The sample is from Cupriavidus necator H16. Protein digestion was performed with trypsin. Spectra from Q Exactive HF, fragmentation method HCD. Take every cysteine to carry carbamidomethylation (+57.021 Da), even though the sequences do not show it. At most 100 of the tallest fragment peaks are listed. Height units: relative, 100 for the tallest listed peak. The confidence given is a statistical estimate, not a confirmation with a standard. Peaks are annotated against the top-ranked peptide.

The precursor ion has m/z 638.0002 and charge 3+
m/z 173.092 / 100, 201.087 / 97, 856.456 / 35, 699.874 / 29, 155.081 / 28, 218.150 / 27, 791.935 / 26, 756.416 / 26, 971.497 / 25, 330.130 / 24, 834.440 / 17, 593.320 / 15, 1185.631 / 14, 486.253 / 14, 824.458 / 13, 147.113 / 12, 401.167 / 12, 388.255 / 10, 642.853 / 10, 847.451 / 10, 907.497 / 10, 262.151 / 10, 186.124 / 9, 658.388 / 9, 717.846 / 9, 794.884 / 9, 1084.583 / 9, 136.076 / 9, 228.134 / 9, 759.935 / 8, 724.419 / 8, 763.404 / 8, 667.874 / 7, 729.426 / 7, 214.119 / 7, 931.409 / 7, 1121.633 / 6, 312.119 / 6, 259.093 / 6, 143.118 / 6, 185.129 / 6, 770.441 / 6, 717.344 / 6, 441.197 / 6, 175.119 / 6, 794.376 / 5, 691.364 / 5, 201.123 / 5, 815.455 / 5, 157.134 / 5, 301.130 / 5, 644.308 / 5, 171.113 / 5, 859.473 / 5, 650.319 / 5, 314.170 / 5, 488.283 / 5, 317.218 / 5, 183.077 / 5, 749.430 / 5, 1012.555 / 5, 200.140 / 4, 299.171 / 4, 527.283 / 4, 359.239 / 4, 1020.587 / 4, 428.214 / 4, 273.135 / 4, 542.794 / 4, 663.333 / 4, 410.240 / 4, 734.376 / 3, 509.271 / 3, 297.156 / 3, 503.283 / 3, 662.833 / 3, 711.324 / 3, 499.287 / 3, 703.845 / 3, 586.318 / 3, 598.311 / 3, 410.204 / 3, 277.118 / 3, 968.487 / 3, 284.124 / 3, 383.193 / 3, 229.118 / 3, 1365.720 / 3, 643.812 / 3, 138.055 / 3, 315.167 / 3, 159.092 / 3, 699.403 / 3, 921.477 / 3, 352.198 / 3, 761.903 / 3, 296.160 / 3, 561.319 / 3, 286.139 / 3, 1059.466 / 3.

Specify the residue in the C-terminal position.
Lysine, written K.

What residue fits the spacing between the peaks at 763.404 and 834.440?
The gap comes to 71.036. The residue that fits is alanine (A), residue mass 71.037.

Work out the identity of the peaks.
147.113  y1 +K
218.150  y2 +A
317.218  y3 +V
388.255  y4 +A
503.283  y5 +D
650.319  y6 +M(ox)
763.404  y7 +I
834.440  y8 +A
971.497  y9 +H
486.253  y9++
1084.583  y10 +L
542.794  y10++
1185.631  y11 +T
593.320  y11++
642.853  y12++ +V
699.874  y13++ +N
756.416  y14++ +L
791.935  y15++ +A
856.456  y16++ +E
201.087  b2 +AE
330.130  b3 +E
401.167  b4 +A
200.140  y2-H2O
201.123  y2-NH3
586.318  y6-CH4SO
699.403  y7-CH4SO
770.441  y8-CH4SO
907.497  y9-CH4SO
1020.587  y10-CH4SO
1121.633  y11-CH4SO
561.319  y11-CH4SO++
667.874  y13-CH4SO++
691.364  y13-NH3++
724.419  y14-CH4SO++
759.935  y15-CH4SO++
824.458  y16-CH4SO++
847.451  y16-H2O++
183.077  b2-H2O
312.119  b3-H2O
173.092  a2
143.118  internal AV-CO
157.134  internal AL-CO
171.113  internal AV
185.129  internal AL
186.124  internal NV-CO
214.119  internal NV
228.134  internal LN
259.093  internal EE
286.139  internal DAV
296.160  internal EAL-H2O
297.156  internal NVT-H2O
299.171  internal ALN
314.170  internal EAL
315.167  internal NVT
352.198  internal TLH
428.214  internal EALN

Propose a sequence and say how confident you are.
#1 AEEALNVTLHAIM(ox)DAVAK (99%)

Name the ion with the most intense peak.
What appears at m/z 173.092 is a2, namely the first 2 residues (AE), charge 1+, minus CO.

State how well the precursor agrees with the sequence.
Compared with the calculated m/z (637.9997), the error amounts to +0.8 ppm.

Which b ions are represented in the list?
b2, b3 and b4.